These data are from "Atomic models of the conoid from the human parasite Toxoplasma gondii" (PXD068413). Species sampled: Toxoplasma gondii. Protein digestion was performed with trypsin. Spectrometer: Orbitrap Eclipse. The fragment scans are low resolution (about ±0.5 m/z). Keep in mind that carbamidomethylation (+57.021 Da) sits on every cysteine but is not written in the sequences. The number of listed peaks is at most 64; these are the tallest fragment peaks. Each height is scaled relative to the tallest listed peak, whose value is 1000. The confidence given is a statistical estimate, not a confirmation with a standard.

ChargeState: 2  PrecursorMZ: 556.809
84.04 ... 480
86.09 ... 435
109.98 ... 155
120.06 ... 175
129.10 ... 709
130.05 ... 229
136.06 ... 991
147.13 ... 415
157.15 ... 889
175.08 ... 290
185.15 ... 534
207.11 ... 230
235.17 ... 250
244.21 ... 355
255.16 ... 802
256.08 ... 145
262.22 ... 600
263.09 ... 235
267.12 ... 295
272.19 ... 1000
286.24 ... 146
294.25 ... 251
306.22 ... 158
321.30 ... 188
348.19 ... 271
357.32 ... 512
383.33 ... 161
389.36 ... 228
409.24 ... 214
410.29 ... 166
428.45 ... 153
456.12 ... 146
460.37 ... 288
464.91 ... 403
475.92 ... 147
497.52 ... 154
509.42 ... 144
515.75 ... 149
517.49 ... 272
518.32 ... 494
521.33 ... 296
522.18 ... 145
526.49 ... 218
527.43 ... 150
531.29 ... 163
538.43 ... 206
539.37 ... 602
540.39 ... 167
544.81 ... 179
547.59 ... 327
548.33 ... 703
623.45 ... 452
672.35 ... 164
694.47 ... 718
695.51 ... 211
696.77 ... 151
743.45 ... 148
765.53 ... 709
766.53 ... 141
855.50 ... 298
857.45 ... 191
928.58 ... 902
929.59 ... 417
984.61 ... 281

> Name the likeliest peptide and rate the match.
ALYAAYANKK
Chance of being right: 99%

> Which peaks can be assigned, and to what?
  147.13 y1
  389.36 y3
  460.37 y4
  623.45 y5
  694.47 y6
  765.53 y7
  383.33 y7++
  928.58 y8
  464.91 y8++
  521.33 y9++
  185.15 b2
  348.19 b3
  129.10 y1-H2O
  157.15 a2
  547.59 prec-H2O++
  86.09 imm. L/I
  136.06 imm. Y
  695.51 y6 13C
  766.53 y7 13C
  929.59 y8 13C

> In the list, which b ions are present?
b2 and b3.